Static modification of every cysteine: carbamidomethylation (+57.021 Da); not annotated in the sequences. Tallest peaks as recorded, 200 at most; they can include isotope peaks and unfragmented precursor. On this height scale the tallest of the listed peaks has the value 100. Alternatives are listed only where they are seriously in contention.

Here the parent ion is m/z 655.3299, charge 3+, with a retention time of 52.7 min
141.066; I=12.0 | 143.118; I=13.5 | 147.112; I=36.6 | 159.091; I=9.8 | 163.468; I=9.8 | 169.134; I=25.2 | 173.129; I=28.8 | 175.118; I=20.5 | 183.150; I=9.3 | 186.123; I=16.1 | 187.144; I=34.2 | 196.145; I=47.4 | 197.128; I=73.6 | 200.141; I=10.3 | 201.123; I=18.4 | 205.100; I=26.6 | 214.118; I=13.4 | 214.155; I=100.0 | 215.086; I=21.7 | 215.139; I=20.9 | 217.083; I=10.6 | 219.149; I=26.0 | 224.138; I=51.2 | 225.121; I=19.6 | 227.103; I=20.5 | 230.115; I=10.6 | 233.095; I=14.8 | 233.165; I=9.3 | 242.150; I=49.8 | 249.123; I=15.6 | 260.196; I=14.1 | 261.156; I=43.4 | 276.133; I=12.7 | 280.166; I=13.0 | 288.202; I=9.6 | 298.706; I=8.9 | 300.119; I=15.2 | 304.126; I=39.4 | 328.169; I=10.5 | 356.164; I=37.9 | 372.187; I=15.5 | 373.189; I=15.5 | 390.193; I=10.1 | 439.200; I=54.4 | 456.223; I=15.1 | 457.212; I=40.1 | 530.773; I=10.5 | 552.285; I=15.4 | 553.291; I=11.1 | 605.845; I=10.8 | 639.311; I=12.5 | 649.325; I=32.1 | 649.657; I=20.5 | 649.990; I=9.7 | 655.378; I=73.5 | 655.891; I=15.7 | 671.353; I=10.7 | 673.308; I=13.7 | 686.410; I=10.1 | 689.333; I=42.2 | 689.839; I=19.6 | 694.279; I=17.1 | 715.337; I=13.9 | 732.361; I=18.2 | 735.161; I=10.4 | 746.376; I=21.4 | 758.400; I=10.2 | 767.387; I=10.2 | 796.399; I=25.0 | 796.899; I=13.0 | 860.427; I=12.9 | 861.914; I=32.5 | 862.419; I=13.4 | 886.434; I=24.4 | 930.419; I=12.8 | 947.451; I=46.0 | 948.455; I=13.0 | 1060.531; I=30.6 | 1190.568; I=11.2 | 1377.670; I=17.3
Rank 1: QLMTLTSELSQARDENK
Probability correct: 99%
Other possibilities: -
Elemental formula: C80H138N24O31S; Theoretical neutral mass: 1962.9681 Da; Mass error: -0.1 ppm; Share of listed intensity explained: 61%; Bonds covered: 10 of 16; Precursor neutral mass: 1962.968 Da
Fragment annotation: 214.155: a2+; 197.128: int TL-H2O; 224.138: b2-H2O+; 242.150: b2+; 947.451: y8+; 261.156: y2+; 689.333: y12++; 457.212: b4-NH3+; 356.164: b3-NH3+; 147.112: y1+; 187.144: int TL-CO; 861.914: y15++; 649.325: prec-H2O+++; 1060.531: y9+; 173.129: int LS-CO; 205.100: int MT-CO; 796.399: y14++; 886.434: b8-H2O+; 215.086: int MT-H2O; 215.139: int TL; 649.657: prec-H2O+++ isotope; 225.121: b2-NH3+; 689.839: y12++ isotope; 201.123: int LS; 732.361: y6+; 1377.670: y12+; 372.187: y3-H2O+; 456.223: b4-H2O+; 233.095: int MT; 715.337: y6-NH3+; 862.419: y15++ isotope; 948.455: y8+ isotope; 796.899: y14++ isotope; 860.427: y7+; 930.419: y8-NH3+; 671.353: b6-NH3+; 217.083: int SE; 530.773: y9++; 390.193: y3+; 649.990: prec-H2O+++ 2nd isotope

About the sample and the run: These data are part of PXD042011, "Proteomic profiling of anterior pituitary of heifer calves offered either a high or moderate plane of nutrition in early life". Sample species: Bos taurus. Recorded for this sample: material: anterior pituitary; treatment: high plane of nutrition; time: 21 weeks of age. For digestion, trypsin was used. Instrument = Q Exactive HF; fragmentation = HCD.